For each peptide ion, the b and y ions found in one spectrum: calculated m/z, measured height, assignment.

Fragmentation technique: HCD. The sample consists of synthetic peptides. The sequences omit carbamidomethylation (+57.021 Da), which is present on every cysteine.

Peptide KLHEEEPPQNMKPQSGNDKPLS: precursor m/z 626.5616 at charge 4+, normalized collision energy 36
[106.050] 5 [y1+]
[110.071] 16 [immonium H]
[219.134] 6 [y2+]
[242.186] 5 [b2+]
[254.648] 1 [b4++]
[316.187] 60 [y3+]
[319.169] 10 [b5++]
[379.245] 15 [b3+]
[383.690] 21 [b6++]
[432.217] 100 [b7++]
[444.282] 10 [y4+]
[480.743] 19 [b8++]
[508.288] 10 [b4+]
[521.762] 13 [y10++]
[544.772] 8 [b9++]
[547.607] 11 [y15+++]
[559.309] 4 [y5+]
[579.958] 35 [y16+++]
[585.809] 9 [y11++]
[601.794] 4 [b10++]
[637.330] 15 [b5+]
[651.330] 4 [y12++]
[673.352] 3 [y6+]
[708.351] 15 [y13++]
[730.373] 7 [y7+]
[731.361] 3 [b12++]
[766.373] 53 [b6+]
[772.380] 5 [y14++]
[817.405] 10 [y8+]
[820.907] 19 [y15++]
[863.426] 9 [b7+]
[869.433] 4 [y16++]
[945.464] 2 [y9+]
[1042.516] 26 [y10+]
[1088.537] 2 [b9+]
[1170.611] 2 [y11+]

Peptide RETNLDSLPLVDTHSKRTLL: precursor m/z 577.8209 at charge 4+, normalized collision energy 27
[307.666] 2 [b5++]
[365.180] 3 [b6++]
[408.696] 5 [b7++]
[460.605] 33 [y12+++]
[478.288] 4 [y8++]
[498.300] 1 [y13+++]
[501.242] 11 [b4+]
[535.801] 2 [y9++]
[585.336] 8 [y10++]
[614.326] 5 [b5+]
[641.878] 6 [y11++]
[690.404] 100 [y12++]
[717.462] 1 [y6+]
[729.353] 6 [b6+]
[746.946] 2 [y13++]
[790.462] 6 [y14++]
[816.385] 18 [b7+]
[847.975] 3 [y15++]
[929.469] 7 [b8+]
[955.568] 1 [y8+]

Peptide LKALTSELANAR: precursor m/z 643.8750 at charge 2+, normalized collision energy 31
[175.119] 12 [y1+]
[242.186] 38 [b2+]
[246.156] 3 [y2+]
[313.223] 28 [b3+]
[360.199] 4 [y3+]
[426.307] 6 [b4+]
[431.236] 10 [y4+]
[527.355] 3 [b5+]
[544.320] 14 [y5+]
[587.333] 34 [y11++]
[673.363] 12 [y6+]
[760.395] 40 [y7+]
[861.442] 73 [y8+]
[974.527] 44 [y9+]
[1045.564] 100 [y10+]

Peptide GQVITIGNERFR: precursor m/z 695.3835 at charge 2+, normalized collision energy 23
[175.119] 60 [y1+]
[186.087] 72 [b2+]
[285.156] 100 [b3+]
[322.187] 20 [y2+]
[398.240] 33 [b4+]
[446.243] 12 [y7++]
[478.288] 90 [y3+]
[496.767] 18 [y8++]
[499.287] 20 [b5+]
[553.309] 28 [y9++]
[602.844] 39 [y10++]
[612.372] 12 [b6+]
[666.873] 23 [y11++]
[778.395] 32 [y6+]
[891.480] 11 [y7+]
[912.479] 21 [b9+]
[992.527] 27 [y8+]
[1215.648] 23 [b11+]

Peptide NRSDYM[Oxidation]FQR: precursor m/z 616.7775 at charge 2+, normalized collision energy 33
[175.119] 62 [y1+]
[271.151] 25 [b2+]
[303.178] 9 [y2+]
[358.183] 5 [b3+]
[392.158] 6 [b6++]
[450.246] 16 [y3+]
[473.210] 100 [b4+]
[597.281] 7 [y4+]
[636.274] 23 [b5+]
[760.345] 32 [y5+]
[783.309] 20 [b6+]
[875.372] 6 [y6+]
[930.377] 12 [b7+]
[962.404] 22 [y7+]
[1058.436] 10 [b8+]

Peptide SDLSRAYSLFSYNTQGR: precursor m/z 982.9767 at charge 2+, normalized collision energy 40
[175.119] 100 [y1+]
[203.066] 52 [b2+]
[232.140] 44 [y2+]
[316.150] 52 [b3+]
[360.199] 34 [y3+]
[403.182] 24 [b4+]
[440.712] 4 [b8++]
[461.247] 26 [y4+]
[497.254] 2 [b9++]
[559.283] 46 [b5+]
[575.290] 23 [y5+]
[614.304] 8 [b11++]
[630.321] 10 [b6+]
[738.353] 23 [y6+]
[781.889] 7 [y13++]
[793.384] 13 [b7+]
[825.385] 42 [y7+]
[880.416] 22 [b8+]
[881.947] 63 [y15++]
[972.453] 47 [y8+]
[993.500] 29 [b9+]
[1085.537] 24 [y9+]
[1140.568] 14 [b10+]
[1172.569] 51 [y10+]
[1227.600] 18 [b11+]
[1335.633] 29 [y11+]
[1390.664] 8 [b12+]
[1406.670] 32 [y12+]
[1504.707] 7 [b13+]
[1562.771] 3 [y13+]

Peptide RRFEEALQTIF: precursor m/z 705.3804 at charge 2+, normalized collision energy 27
[166.086] 8 [y1+]
[279.170] 8 [y2+]
[313.210] 4 [b2+]
[359.685] 4 [b5++]
[395.204] 4 [b6++]
[451.746] 8 [b7++]
[460.278] 3 [b3+]
[508.277] 2 [y4+]
[515.775] 34 [b8++]
[566.299] 84 [b9++]
[589.320] 8 [b4+]
[622.841] 100 [b10++]
[718.363] 11 [b5+]
[789.400] 2 [b6+]
[902.484] 4 [b7+]
[1030.543] 5 [b8+]
[1253.652] 2 [y10+]

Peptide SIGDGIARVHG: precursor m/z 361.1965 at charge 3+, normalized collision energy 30
[201.123] 13 [b2+]
[213.098] 32 [y2+]
[258.145] 2 [b3+]
[270.156] 3 [y5++]
[312.167] 5 [y3+]
[326.698] 13 [y6++]
[355.209] 53 [y7++]
[412.722] 18 [y8++]
[441.233] 37 [y9++]
[468.268] 14 [y4+]
[539.305] 100 [y5+]
[652.389] 11 [y6+]
[709.410] 38 [y7+]
[881.459] 6 [y9+]

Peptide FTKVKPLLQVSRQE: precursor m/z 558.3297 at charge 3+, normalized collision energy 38
[148.060] 7 [y1+]
[249.123] 18 [b2+]
[276.119] 6 [y2+]
[351.221] 4 [b6++]
[377.218] 7 [b3+]
[407.763] 4 [b7++]
[432.220] 7 [y3+]
[464.305] 3 [b8++]
[476.287] 17 [b4+]
[519.252] 77 [y4+]
[528.334] 2 [b9++]
[535.304] 20 [y9++]
[599.351] 29 [y10++]
[604.382] 4 [b5+]
[618.321] 100 [y5+]
[648.885] 5 [y11++]
[701.434] 1 [b6+]
[712.933] 13 [y12++]
[746.379] 82 [y6+]
[763.464] 7 [b13++]
[814.519] 5 [b7+]
[859.463] 37 [y7+]
[927.603] 3 [b8+]
[972.547] 10 [y8+]
[1055.661] 1 [b9+]
[1069.600] 71 [y9+]
[1197.695] 8 [y10+]
[1296.763] 4 [y11+]

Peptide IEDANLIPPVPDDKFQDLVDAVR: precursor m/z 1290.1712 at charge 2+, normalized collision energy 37
[175.119] 20 [y1+]
[243.134] 16 [b2+]
[274.187] 2 [y2+]
[345.224] 82 [y3+]
[358.161] 26 [b3+]
[429.198] 16 [b4+]
[460.251] 12 [y4+]
[543.241] 71 [b5+]
[559.320] 8 [y5+]
[653.344] 7 [y11++]
[656.325] 57 [b6+]
[672.404] 85 [y6+]
[710.857] 2 [y12++]
[759.383] 37 [y13++]
[769.409] 7 [b7+]
[787.431] 15 [y7+]
[808.918] 4 [y14++]
[857.444] 9 [y15++]
[896.959] 5 [b16++]
[905.970] 100 [y16++]
[915.489] 12 [y8+]
[1062.558] 22 [y9+]
[1190.653] 63 [y10+]
[1305.680] 39 [y11+]
[1420.707] 4 [y12+]
[1517.759] 57 [y13+]
[1616.828] 8 [y14+]
[1713.881] 14 [y15+]
[1792.912] 11 [b16+]
[1810.933] 87 [y16+]
[1924.017] 3 [y17+]

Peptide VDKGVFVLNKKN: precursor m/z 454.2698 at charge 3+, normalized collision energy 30
[133.061] 21 [y1+]
[215.103] 18 [b2+]
[252.150] 6 [y4++]
[261.156] 41 [y2+]
[308.692] 25 [y5++]
[323.682] 5 [b6++]
[343.198] 5 [b3+]
[358.227] 14 [y6++]
[373.216] 7 [b7++]
[389.251] 27 [y3+]
[400.219] 17 [b4+]
[431.761] 13 [y7++]
[499.287] 36 [b5+]
[503.294] 74 [y4+]
[509.806] 27 [y9++]
[573.853] 55 [y10++]
[616.378] 90 [y5+]
[631.367] 67 [y11++]
[646.356] 100 [b6+]
[715.446] 27 [y6+]
[745.424] 42 [b7+]
[862.515] 18 [y7+]
[1018.604] 12 [y9+]